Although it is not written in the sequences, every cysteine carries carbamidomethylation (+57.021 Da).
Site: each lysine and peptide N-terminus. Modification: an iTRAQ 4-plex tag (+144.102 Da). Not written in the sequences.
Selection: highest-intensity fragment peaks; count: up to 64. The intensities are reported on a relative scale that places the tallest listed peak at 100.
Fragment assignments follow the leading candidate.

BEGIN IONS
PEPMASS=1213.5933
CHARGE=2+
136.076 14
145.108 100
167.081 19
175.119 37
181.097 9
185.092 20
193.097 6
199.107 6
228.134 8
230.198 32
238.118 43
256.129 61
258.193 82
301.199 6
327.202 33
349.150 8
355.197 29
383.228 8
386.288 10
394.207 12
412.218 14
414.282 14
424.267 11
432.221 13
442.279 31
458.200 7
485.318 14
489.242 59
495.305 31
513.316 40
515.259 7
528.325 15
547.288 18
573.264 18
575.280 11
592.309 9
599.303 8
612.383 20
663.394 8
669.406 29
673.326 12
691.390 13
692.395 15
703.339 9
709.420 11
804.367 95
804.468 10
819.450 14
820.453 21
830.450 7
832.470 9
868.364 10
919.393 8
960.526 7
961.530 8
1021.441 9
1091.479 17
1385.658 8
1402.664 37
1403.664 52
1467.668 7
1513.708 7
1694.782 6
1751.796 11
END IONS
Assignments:
m/z 175.119: y1
m/z 432.221: y3
m/z 868.364: y7
m/z 258.193: b1
m/z 442.279: b3
m/z 513.316: b4
m/z 612.383: b5
m/z 669.406: b6
m/z 832.470: b7
m/z 960.526: b8
m/z 515.259: y4-CH4SO
m/z 673.326: y6-CH4SO
m/z 804.367: y7-CH4SO
m/z 919.393: y8-CH4SO
m/z 1091.479: y10-CH4SO
m/z 1402.664: y13-CH4SO
m/z 424.267: b3-H2O
m/z 495.305: b4-H2O
m/z 230.198: a1
m/z 414.282: a3
m/z 485.318: a4
m/z 228.134: internal AVG
m/z 238.118: internal PSA-H2O
m/z 256.129: internal PSA
m/z 349.150: internal GYQ
m/z 355.197: internal PSAV
m/z 383.228: internal PTLA
m/z 412.218: internal PSAVG
m/z 575.280: internal PSAVGY
m/z 599.303: internal PTLATD
m/z 136.076: imm Y
m/z 145.108: tag ion
m/z 961.530: b8+i
m/z 1403.664: y13-CH4SO+i
First choice: IPSAVGYQPTLATDMGTM[+15.9949]QER (tentative) / IPSAVGYQPTLATDM[+15.9949]GTMQER (tentative)
The doubt is over which residue is modified.
Organism: Mus musculus

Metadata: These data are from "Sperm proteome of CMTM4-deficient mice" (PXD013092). The biological source of the sample is Mus musculus. Sample details: material: sperm; itraq mix: Cmtm4 knockout and wild type. The proteins underwent trypsin digestion. What were the spectra measured on? Q Exactive.